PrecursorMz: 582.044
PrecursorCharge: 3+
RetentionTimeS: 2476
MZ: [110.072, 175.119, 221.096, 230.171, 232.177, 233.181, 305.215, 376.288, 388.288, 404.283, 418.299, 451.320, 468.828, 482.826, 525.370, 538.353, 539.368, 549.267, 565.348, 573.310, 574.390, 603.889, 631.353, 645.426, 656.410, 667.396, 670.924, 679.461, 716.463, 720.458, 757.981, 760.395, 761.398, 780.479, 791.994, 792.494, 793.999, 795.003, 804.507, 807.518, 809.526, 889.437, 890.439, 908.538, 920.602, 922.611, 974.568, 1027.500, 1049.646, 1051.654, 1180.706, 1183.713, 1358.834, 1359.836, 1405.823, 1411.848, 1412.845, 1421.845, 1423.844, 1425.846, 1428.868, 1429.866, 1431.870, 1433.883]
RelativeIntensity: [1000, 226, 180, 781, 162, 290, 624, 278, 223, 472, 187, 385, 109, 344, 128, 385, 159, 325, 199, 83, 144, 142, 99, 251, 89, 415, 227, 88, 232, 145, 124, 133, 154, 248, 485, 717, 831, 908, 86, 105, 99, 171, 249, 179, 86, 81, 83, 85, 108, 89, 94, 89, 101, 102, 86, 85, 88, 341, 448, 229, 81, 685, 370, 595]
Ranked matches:
#1 [+304.2071]-VK[+304.2071]QIESK[+304.2071] (confidence 99%)
Elemental formula: C60[13C]21H141N13[15N]6O21; Bond coverage: 6 of 6; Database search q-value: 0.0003; Protein match: Thioredoxin (TXN, P10599); Position in protein: 2-8; Precursor neutral mass: 1743.110 Da
Assigned peaks: 451.320 -> y1 | 538.353 -> y2 | 667.396 -> y3 | 780.479 -> y4 | 908.538 -> y5 | 670.924 -> y6++ | 404.283 -> b1 | 482.826 -> b3++ | 539.368 -> b4++ | 603.889 -> b5++ | 376.288 -> a1 | 305.215 -> cleaved tag

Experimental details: Host proteins cross-linked to influenza A haemagglutinin were knocked down by siRNA in A549 cells, and the effect on the host proteome and on haemagglutinin glycosylation after infection was measured. Full proteome and glycopeptide-enriched samples were TMT-labelled, pooled and pre-fractionated before LC-MS/MS; these runs are full-proteome fractions of one TMT set. Experimental condition: organism: Homo sapiens; influenza A virus; strain: A549; material: cells; fraction: F13. Protease for the digest: trypsin. The method of fragmentation was HCD.